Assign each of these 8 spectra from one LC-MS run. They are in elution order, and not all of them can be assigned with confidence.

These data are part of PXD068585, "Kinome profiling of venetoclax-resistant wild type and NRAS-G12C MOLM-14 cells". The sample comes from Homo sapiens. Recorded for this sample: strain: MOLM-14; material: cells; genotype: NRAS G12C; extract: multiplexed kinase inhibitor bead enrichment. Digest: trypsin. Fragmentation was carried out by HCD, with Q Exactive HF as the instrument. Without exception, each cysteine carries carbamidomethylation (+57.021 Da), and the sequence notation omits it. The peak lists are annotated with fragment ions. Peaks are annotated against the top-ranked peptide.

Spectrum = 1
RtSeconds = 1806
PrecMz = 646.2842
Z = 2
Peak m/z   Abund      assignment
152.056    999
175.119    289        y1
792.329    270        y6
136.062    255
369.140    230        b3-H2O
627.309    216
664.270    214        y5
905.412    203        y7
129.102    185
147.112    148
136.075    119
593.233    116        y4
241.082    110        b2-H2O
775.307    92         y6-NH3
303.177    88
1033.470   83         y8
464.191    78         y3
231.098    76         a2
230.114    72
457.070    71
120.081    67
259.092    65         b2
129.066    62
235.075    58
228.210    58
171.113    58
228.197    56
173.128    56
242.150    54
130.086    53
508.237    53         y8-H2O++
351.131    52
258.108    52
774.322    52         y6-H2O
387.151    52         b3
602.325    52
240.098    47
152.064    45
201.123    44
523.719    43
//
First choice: EEQLQAECER - 99%
PTMs: only the fixed ones
Formula: C50H82N16O22S
Order not fixed by the main ion series: C8-E9

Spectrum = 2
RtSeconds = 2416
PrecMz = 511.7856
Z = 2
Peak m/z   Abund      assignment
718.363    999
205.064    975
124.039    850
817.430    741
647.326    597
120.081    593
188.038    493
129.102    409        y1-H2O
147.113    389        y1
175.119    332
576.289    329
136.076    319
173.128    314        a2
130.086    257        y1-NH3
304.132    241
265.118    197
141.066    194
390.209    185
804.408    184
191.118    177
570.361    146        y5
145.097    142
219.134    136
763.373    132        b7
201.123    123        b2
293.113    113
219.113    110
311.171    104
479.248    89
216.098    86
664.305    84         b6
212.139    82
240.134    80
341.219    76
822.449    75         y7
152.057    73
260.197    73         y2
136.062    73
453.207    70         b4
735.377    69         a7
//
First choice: SLDHPNVLK - 99%
PTMs: none
Formula: C45H75N13O14
Order not fixed by the main ion series: S1-L2, D3-H4, P5-N6
Likely interfering peptide: GM[+15.9949]VAAWSQR, 2+, precursor 511.25. Ions: y1 = 175.119; b2 = 205.064; b3 = 304.132; y3 = 390.209; y4 = 576.289; y5 = 647.326; y6 = 718.363; y7 = 817.430

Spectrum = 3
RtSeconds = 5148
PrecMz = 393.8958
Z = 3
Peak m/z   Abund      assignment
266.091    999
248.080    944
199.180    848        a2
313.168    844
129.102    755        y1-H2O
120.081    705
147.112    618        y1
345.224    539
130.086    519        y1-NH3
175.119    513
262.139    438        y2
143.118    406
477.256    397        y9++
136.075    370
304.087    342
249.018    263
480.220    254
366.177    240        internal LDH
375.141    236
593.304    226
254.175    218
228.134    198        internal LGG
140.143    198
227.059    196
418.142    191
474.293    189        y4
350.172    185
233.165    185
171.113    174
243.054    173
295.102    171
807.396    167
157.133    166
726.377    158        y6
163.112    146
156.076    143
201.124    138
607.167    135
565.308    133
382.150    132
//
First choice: LLGGLDHIVDK - 99%
PTMs: none
Formula: C53H90N14O16
Order not fixed by the main ion series: G3-L5, D6-H7, I8-V9

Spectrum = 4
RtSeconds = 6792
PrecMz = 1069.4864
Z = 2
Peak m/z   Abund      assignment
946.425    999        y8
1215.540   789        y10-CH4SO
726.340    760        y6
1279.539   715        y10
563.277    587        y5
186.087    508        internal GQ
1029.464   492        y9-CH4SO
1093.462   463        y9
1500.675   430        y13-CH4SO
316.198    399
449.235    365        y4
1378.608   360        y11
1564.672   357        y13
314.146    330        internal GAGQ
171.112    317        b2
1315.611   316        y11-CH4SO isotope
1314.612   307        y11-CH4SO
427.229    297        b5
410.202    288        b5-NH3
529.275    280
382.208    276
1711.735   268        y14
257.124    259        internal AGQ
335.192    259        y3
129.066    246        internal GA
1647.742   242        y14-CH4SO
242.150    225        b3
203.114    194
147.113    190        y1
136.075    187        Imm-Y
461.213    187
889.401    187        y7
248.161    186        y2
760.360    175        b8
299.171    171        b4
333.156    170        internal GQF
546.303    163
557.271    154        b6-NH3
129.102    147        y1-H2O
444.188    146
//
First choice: LGAGQFGEVWM[+15.9949]GYYNNSTK - 99%
PTMs: oxidation on M11
Formula: C96H136N24O30S
Order not fixed by the main ion series: L1-G2, G7-E8

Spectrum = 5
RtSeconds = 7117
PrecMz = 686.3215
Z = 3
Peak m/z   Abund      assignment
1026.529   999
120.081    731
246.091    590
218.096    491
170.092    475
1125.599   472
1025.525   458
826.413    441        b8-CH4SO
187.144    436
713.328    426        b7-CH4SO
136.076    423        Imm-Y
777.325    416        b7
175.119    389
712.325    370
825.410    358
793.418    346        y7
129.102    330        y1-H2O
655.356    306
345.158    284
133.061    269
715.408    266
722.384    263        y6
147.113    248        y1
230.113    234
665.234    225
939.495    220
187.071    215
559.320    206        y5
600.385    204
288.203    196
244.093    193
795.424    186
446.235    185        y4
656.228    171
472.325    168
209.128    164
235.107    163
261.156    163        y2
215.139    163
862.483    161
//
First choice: MIQM[+15.9949]AGEIADGMAYLNANK - 70%; alternatively M[+15.9949]IQMAGEIADGMAYLNANK - 15%; alternatively something unlisted - 15%
Too few site-determining ions to place the modification firmly.
Likely interfering peptide: NMVSILSSFESR, 2+, precursor 685.34. Ions: y1 = 175.119; b2 = 246.091; b3 = 345.158; y6 = 712.325; y7 = 825.410; y9 = 1025.525

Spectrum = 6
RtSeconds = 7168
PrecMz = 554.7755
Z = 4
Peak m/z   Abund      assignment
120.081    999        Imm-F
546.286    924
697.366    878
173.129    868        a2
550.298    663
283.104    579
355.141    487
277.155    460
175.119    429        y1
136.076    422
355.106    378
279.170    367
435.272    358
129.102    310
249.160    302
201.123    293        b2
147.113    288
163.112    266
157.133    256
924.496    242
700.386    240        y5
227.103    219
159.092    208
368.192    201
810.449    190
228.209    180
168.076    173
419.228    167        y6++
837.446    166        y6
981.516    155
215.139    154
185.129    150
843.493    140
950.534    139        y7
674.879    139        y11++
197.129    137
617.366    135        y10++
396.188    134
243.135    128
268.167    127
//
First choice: SLEEDM[+15.9949]FDGLILHHLFQR - 90%
PTMs: oxidation on M6
Formula: C99H150N26O30S
Order not fixed by the main ion series: S1-L2, E3-F7, G9-I11, H14-Q17

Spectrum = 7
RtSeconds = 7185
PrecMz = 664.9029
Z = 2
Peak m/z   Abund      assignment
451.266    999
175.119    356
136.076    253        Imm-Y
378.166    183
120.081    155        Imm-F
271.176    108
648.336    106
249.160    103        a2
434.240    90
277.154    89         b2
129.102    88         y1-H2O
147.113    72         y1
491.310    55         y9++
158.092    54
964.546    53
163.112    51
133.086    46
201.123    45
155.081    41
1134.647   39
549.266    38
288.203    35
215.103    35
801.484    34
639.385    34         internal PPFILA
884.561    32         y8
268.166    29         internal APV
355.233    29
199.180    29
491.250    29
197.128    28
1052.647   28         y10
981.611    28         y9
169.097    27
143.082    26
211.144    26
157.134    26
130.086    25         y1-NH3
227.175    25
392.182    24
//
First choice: LYAPPFILAPVK - 90%
PTMs: none
Formula: C68H105N13O14
Order not fixed by the main ion series: L1-Y2, P5-V11

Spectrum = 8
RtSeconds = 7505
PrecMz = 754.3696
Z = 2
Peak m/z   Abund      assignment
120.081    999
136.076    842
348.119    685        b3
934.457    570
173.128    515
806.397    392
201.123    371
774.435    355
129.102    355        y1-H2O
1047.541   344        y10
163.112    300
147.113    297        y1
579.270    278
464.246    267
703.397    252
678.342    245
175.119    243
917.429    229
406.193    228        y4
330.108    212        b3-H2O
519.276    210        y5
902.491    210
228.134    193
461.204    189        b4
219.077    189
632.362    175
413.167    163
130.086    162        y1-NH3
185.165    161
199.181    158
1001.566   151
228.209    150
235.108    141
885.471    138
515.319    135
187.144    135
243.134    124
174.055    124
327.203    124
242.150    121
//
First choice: MESLTDPSKLDSGK - 90%
PTMs: none
Formula: C62H106N16O25S
Order not fixed by the main ion series: M1-S3, T5-K9, D11-G13
Likely interfering peptide: SINPDEAVAYGAAVQAAILSGDK, 3+, precursor 754.05. Ions: b2 = 201.123; y6 = 632.362; y7 = 703.397; y8 = 774.435; y9 = 902.491; y10 = 1001.566